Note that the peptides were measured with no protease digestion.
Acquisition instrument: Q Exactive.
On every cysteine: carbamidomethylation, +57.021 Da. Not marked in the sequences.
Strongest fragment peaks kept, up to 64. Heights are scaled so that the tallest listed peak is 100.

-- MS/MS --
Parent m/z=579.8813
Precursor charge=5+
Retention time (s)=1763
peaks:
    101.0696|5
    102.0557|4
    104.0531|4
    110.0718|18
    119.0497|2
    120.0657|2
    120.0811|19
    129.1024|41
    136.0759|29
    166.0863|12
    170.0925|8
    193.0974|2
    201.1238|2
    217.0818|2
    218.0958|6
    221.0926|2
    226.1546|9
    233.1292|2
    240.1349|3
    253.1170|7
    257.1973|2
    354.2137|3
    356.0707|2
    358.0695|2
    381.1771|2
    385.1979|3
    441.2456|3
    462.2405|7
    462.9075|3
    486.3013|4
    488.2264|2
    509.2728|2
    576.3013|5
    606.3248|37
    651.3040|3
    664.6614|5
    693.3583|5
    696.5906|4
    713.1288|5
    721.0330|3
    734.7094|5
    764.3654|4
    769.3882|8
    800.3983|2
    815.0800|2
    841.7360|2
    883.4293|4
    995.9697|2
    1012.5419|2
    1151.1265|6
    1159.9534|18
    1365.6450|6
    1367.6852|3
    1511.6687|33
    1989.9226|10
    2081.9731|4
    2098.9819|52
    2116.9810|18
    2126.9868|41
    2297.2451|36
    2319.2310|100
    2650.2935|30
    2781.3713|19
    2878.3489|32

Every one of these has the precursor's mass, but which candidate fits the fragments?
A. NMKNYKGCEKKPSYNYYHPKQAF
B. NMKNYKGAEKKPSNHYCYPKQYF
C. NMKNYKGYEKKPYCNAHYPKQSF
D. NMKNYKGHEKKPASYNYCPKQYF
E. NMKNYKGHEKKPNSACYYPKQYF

Answer C: NMKNYKGYEKKPYCNAHYPKQSF.

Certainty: 0.99
Peak labels: y(17)-H2O = 2098.98, b(17) = 2126.99, y(5) = 606.32, y(12) = 1511.67, y(21) = 2650.29, immonium Y = 136.08, immonium F = 120.08, y(17) = 2116.98, immonium H = 110.07, y(1) = 166.09, b(16) = 1989.92, KP internal = 226.15, y(6) = 769.39, y(2) = 253.12, b(11)+++ = 462.24, a(2) = 218.10, b(22)++ = 1365.65, immonium Q = 101.07, immonium M = 104.05, immonium E = 102.06, b(11)-NH3 = 1367.69, PKQ internal = 354.21, PKQS internal = 441.25, y(6)++ = 385.20, y(4) = 509.27, b(4) = 488.23, y(3) = 381.18, GY-CO internal = 193.10, KK internal = 257.20, GY internal = 221.09